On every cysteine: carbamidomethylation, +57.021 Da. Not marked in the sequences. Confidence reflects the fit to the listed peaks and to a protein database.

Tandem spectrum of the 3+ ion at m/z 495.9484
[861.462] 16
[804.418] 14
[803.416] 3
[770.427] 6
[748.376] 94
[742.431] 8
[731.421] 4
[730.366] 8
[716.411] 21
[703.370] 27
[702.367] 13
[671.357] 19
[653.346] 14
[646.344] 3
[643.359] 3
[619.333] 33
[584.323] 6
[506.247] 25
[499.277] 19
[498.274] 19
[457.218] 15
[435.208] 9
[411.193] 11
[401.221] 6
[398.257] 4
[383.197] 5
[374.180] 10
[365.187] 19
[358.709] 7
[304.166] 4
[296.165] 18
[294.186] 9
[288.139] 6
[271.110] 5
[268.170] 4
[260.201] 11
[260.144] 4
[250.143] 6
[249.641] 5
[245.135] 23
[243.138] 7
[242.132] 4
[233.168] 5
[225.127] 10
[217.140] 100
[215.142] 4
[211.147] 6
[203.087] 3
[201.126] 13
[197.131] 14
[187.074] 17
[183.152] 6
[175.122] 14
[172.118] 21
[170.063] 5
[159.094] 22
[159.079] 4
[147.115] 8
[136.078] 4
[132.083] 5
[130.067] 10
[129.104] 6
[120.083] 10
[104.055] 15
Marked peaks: 147.115 (y1) | 260.201 (y2) | 716.411 (y6) | 358.709 (y6^2) | 398.257 (b3) | 584.323 (b5) | 671.357 (b6) | 770.427 (b7) | 129.104 (y1-18) | 653.346 (b6-18) | 643.359 (a6) | 742.431 (a7) | 104.055 (imm M)
Candidates, best first:
#1 RIQGESVPLMDIK (0.90)
PTMs: none; Chemical formula: C64H112N18O20S; Monoisotopic mass: 1484.8021 Da; Precursor mass error: +14.3 ppm; Intensity explained: 15%; Backbone bonds with an ion: 6 of 12; Species: Brochothrix thermosphacta; Neutral mass: 1484.823 Da
Apparently also in the isolation window: MIELAMER (2+, m/z 496.76): 175.122 (y1) | 245.135 (b2) | 304.166 (y2) | 374.180 (b3) | 435.208 (y3) | 506.247 (y4) | 619.333 (y5) | 748.376 (y6) | 861.462 (y7)

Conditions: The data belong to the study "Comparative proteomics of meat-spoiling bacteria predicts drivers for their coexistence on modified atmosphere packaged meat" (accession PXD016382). Conditions of this sample: material: bacterial cells; medium: meat simulation medium; time: exponential growth phase. Proteins were cut into peptides with trypsin. Instrument: Q Exactive HF-X, HCD.